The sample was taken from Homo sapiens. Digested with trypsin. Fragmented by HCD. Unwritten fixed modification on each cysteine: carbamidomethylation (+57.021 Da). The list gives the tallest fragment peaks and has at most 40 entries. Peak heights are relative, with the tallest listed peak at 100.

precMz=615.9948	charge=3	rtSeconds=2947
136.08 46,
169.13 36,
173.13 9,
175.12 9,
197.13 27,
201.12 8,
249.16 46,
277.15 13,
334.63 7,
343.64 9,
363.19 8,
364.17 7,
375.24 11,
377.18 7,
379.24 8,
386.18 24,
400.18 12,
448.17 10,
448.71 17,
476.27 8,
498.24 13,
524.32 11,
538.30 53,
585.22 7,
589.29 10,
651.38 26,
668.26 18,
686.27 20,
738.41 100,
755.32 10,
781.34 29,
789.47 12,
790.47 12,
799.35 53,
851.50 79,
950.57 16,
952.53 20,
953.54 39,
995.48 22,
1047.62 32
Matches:
* M[Oxidation]YHHTIPVISLYSLR, 99%
Chemical formula: C85H132N22O22S
Theoretical neutral mass: 1844.9607 Da
Error: +1.0 ppm
Intensity explained: 83%
From protein: Alanine--glyoxylate aminotransferase (AGXT, P21549)
Protein's organism: Homo sapiens
Fragment annotation: y6 = 738.41; y7 = 851.50; b6 = 799.35; y4 = 538.30; immonium Y = 136.08; int(LY-CO) = 249.16; int(PV-CO) = 169.13; y9 = 1047.62; b6-H2O = 781.34; int(PV) = 197.13; y5 = 651.38; b8 = 995.48; b5 = 686.27; b5-H2O = 668.26; b7++ = 448.71; y8 = 950.57; b8++ = 498.24; int(LY) = 277.15; b6++ = 400.18; y9++ = 524.32; y3 = 375.24; b10-H2O++ = 589.29; b3 = 448.17; int(IS-CO) = 173.13; b5++ = 343.64; y1 = 175.12; int(IS) = 201.12; b4 = 585.22; b5-H2O++ = 334.63